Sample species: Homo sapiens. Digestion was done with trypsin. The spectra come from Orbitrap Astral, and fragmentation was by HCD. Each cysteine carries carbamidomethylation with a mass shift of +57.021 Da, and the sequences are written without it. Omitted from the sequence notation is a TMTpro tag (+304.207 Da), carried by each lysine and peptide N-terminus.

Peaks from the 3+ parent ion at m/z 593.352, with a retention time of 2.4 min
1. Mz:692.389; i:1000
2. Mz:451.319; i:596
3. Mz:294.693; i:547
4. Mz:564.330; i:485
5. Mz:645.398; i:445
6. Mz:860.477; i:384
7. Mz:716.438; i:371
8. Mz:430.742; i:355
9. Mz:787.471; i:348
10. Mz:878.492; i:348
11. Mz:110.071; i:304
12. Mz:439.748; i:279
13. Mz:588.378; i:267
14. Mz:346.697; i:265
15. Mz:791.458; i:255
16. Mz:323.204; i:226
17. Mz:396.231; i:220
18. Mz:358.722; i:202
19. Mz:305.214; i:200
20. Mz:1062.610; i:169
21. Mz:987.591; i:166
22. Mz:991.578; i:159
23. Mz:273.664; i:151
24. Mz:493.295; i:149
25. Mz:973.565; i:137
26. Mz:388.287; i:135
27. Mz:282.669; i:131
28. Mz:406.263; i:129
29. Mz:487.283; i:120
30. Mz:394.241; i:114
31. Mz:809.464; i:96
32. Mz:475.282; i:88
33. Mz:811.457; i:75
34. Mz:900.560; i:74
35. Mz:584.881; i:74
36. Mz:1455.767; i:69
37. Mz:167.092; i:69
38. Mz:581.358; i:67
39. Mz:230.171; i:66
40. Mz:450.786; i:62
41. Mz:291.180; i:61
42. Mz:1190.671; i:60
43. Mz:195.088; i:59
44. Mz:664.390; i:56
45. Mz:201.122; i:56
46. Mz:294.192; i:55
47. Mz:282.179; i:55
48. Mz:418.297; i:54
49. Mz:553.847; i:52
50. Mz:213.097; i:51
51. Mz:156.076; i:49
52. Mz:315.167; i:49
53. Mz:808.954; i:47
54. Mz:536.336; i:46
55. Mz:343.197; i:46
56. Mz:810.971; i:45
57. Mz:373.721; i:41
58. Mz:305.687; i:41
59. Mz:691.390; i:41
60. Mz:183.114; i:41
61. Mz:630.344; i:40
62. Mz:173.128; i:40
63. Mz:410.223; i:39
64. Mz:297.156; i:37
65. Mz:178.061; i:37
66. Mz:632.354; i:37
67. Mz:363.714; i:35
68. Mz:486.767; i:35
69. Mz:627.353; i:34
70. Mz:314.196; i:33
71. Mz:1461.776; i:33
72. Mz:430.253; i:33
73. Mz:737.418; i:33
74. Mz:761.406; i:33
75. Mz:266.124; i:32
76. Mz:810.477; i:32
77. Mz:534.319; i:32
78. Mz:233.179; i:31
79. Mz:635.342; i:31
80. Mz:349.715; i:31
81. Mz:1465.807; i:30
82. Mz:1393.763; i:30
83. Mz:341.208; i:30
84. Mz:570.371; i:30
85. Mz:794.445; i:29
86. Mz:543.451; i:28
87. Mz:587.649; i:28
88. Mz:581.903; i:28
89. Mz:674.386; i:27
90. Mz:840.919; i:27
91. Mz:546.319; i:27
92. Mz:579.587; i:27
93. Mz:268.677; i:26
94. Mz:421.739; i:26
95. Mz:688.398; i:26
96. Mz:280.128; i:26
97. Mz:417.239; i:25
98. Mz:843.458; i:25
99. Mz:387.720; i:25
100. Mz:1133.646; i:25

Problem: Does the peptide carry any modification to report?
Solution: No, none to report.

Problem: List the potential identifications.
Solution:
1) TSAQVSLAAGHK (99%)

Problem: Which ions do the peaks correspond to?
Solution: 451.319 (y1); 588.378 (y2); 294.693 (y2 2+); 645.398 (y3); 323.204 (y3 2+); 716.438 (y4); 358.722 (y4 2+); 787.471 (y5); 394.241 (y5 2+); 900.560 (y6); 450.786 (y6 2+); 987.591 (y7); 406.263 (b1); 493.295 (b2); 564.330 (b3); 692.389 (b4); 791.458 (b5); 878.492 (b6); 991.578 (b7); 1062.610 (b8); 1133.646 (b9); 1190.671 (b10); 570.371 (y2-H2O); 475.282 (b2-H2O); 546.319 (b3-H2O); 674.386 (b4-H2O); 860.477 (b6-H2O); 973.565 (b7-H2O); 536.336 (a3); 664.390 (a4); 167.092 (internal GH-CO); 173.128 (internal SL-CO); 183.114 (internal SL-H2O); 195.088 (internal GH); 201.122 (internal SL); 266.124 (internal AGH); 297.156 (internal QVS-H2O); 315.167 (internal QVS); 343.197 (internal SLAA); 110.071 (Imm-H); 305.214 (whole tag)

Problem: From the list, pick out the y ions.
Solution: y1, y2, y3, y4, y5, y6 and y7.

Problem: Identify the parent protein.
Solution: von Willebrand factor A domain-containing protein 5A (VWA5A, O00534), residues 212 to 223.

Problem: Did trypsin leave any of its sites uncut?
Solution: Missed cleavages: none.